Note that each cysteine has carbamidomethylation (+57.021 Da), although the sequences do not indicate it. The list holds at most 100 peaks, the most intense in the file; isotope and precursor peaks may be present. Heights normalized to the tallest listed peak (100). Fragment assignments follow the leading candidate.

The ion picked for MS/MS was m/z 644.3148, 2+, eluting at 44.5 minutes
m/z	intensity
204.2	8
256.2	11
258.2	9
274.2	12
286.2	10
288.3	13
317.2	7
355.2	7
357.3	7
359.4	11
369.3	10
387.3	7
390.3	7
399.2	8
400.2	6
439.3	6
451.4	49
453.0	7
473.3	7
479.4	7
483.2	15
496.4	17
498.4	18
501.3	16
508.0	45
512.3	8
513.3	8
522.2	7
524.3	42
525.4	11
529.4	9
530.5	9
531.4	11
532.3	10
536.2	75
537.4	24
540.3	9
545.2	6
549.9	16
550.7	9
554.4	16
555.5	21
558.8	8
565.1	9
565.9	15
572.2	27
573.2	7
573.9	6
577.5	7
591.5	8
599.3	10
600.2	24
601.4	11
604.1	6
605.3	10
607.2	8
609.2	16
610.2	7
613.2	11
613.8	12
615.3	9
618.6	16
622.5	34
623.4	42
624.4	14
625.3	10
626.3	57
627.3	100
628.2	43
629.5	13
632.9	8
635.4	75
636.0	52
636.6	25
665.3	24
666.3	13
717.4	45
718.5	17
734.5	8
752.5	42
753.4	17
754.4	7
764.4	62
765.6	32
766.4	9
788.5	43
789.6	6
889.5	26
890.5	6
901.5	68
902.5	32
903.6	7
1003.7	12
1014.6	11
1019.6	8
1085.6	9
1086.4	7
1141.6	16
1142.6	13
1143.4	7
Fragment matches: 274.2 b3+, 369.3 b4-H2O+, 387.3 b4+, 439.3 y3+, 451.4 y7++, 508.0 y8++, 524.3 b5+, 525.4 b5+ 13C, 536.2 y4+, 605.3 b6-H2O+, 623.4 b6+, 624.4 b6+ 13C, 635.4 prec-H2O++, 665.3 y5+, 666.3 y5+ 13C, 734.5 b7-H2O+, 752.5 b7+, 753.4 b7+ 13C, 764.4 y6+, 765.6 y6+ 13C, 901.5 y7+, 902.5 y7+ 13C, 1014.6 y8+, 1141.6 b10+, 1142.6 b10+ 13C
ID: ASDIHVEPYEK
Estimated confidence: confident, 99%
Alternative assignments: n/a
Molecular formula: C57H86N14O20 | Explained intensity: 40% | Cleavages seen: 7 of 10 | Taxon: Myxococcus xanthus | Order taken from the database: A1-D3, Y9-E10

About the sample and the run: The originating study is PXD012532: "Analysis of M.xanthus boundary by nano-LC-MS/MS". This one is from Myxococcus xanthus DK 1622. Recorded for this sample: strain: DK1622; material: colony cells from interaction zone; medium: CTT agar (1.5%); pairing: wild type with wild type (non-boundary); genotype: wild type. The digesting enzyme was trypsin. The peptide ions were fragmented by CID; the mass spectrometer was LTQ Orbitrap Velos. Low-resolution MS/MS; allow 0.5 m/z on fragment masses.